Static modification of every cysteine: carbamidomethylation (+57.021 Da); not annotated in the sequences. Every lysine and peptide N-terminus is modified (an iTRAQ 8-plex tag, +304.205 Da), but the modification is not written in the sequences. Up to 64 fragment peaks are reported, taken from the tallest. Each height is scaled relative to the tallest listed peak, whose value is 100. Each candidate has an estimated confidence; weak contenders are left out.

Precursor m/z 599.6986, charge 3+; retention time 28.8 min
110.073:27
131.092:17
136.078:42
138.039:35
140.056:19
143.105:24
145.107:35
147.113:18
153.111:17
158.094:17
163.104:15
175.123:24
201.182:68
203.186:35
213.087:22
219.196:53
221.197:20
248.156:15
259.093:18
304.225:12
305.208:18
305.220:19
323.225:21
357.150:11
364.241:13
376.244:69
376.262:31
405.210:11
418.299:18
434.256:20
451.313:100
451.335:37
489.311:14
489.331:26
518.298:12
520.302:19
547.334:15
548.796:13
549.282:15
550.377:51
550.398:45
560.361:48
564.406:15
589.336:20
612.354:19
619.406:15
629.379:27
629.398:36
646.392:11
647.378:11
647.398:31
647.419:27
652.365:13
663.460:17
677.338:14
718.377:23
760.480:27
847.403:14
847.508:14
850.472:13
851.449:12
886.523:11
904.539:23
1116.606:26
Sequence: AIASLSGETIVK
Posterior probability: 0.99
Mods: only the fixed ones; Molecular formula: C66[13C]14H141N19[15N]2O24; Calculated monoisotopic mass: 1796.0869 Da; Precursor error: -7.2 ppm; Matched intensity: 31%; Cleavages seen: 10 of 11; Precursor neutral mass: 1796.074 Da; Order not shown by the fragments: E8-T9
Identified fragments:
- intact tag, 305.208
- b1, 376.244
- y1, 451.313
- b2, 489.331
- y2, 550.377
- b3, 560.361
- b4-H2O, 629.398
- b4, 647.398
- y3, 663.460
- b5, 760.480
- b6, 847.508
- b7-H2O, 886.523
- b7, 904.539
- b9-H2O, 1116.606

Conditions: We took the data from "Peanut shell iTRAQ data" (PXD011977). organism=Arachis hypogaea. Recorded for this sample: run type: fraction series; material: shell; extract: high-pH reversed-phase peptide fraction; itraq channels: mixed treatment conditions. The protein sample was treated with trypsin for digestion. Data acquired on TripleTOF 5600.